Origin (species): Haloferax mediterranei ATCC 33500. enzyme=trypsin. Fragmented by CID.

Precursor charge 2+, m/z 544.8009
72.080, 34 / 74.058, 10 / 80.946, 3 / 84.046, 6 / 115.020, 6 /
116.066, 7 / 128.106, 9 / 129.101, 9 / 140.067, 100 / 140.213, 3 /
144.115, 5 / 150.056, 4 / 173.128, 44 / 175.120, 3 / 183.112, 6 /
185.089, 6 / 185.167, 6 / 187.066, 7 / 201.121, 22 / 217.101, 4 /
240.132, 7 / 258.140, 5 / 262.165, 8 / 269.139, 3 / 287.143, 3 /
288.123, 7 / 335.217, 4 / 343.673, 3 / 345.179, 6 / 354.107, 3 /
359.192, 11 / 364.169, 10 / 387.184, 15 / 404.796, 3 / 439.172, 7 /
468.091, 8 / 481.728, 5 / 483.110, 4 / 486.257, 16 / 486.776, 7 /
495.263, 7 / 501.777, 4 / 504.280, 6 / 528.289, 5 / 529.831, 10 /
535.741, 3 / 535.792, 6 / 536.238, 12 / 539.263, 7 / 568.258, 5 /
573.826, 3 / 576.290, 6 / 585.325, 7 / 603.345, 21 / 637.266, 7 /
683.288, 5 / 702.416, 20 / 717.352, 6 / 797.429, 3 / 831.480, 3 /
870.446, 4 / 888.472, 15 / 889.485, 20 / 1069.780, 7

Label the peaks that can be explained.
- y1 +R, 175.120
- y4 +ETV, 504.280
- y5 +V, 603.345
- y6 +V, 702.416
- y8 +GE, 888.472
- y9++ +T, 495.263
- b2 +VT, 201.121
- b3 +G, 258.140
- b4 +E, 387.184
- b5 +V, 486.257
- b6 +V, 585.325
- b2-H2O, 183.112
- b3-H2O, 240.132
- a2, 173.128
- a4, 359.192
- prec-H2O++, 535.792
- Imm-V, 72.080
- Imm-E-H2O, 84.046

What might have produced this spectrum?
VTGEVVETVR - 99%

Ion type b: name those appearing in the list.
b2, b3, b4, b5 and b6.

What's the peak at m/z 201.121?
What appears at m/z 201.121 is b2, namely the first 2 residues (VT), charge 1+.